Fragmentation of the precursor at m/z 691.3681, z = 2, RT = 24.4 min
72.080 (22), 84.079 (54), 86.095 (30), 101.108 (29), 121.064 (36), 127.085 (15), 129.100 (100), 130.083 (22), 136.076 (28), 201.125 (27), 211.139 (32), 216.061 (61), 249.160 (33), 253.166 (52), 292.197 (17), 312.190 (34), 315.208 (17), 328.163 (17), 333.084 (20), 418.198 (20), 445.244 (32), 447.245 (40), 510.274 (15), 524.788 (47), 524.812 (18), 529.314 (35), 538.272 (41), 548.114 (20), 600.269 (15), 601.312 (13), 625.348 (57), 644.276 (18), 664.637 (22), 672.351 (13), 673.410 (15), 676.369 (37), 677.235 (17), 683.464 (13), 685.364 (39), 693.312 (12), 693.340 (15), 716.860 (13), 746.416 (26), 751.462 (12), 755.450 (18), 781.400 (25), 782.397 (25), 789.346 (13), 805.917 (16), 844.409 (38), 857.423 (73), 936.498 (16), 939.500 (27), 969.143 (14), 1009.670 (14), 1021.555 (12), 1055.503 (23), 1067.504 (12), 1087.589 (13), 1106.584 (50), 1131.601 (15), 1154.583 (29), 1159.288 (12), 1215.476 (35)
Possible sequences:
1. KVVSDLIDSFMK (possible)
Precursor neutral mass: 1380.722 Da
Peak annotations: 625.348 = b6-NH3, 86.095 = immonium L/I, 1154.583 = y10, 101.108 = a1, 939.500 = b9-H2O, 1055.503 = y9, 72.080 = immonium V, 1087.589 = b10-NH3

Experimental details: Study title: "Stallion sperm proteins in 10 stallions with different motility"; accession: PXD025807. This one is from Equus caballus. Sample conditions: material: spermatozoa; method: reversed-phase UHPLC, positive ESI, Q-TOF, auto MS/MS, label-free. Digestion: trypsin. Fragmentation by CID.